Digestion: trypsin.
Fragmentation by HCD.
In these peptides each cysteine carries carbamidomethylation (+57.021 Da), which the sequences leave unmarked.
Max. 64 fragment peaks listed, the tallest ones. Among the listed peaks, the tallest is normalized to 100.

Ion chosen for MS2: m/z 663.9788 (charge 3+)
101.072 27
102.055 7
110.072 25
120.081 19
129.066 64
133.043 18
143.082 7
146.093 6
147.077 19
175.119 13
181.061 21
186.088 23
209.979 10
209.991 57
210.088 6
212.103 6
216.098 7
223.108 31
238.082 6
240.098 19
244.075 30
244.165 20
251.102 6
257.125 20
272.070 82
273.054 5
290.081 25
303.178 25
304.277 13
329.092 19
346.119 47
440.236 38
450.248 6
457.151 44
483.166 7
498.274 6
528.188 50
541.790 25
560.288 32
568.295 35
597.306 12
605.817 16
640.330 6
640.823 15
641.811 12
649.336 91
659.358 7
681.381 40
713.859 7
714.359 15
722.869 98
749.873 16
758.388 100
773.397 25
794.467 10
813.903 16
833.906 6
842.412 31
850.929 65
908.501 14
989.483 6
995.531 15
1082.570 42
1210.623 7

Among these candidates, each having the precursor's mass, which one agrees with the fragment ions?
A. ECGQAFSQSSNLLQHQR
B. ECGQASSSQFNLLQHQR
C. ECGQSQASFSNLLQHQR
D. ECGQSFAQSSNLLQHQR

Option A: ECGQAFSQSSNLLQHQR. Matching b and y ions: 18 for A, 11 for B, 12 for C and 16 for D.

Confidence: 0.99
Annotated peaks: immonium Q = 101.072, a1 = 102.055, immonium H = 110.072, immonium F = 120.081, immonium C(cam) = 133.043, y1 = 175.119, int GQ = 186.088, int SQ = 216.098, int GQA = 257.125, b2-H2O = 272.070, b2 = 290.081, y2 = 303.178, b3-H2O = 329.092, int CGQ = 346.119, y3 = 440.236, b4-H2O = 457.151, y8++ = 498.274, b5-H2O = 528.188, y9++ = 541.790, y4 = 568.295, y10-NH3++ = 597.306, y10++ = 605.817, y11-H2O++ = 640.330, y11-NH3++ = 640.823, y11++ = 649.336, y5 = 681.381, y12-H2O++ = 713.859, y12-NH3++ = 714.359, y12++ = 722.869, y13-NH3++ = 749.873, y13++ = 758.388, y6 = 794.467, y14-NH3++ = 813.903, y15-NH3++ = 842.412, y15++ = 850.929, y7 = 908.501, y8 = 995.531, y9 = 1082.570, y10 = 1210.623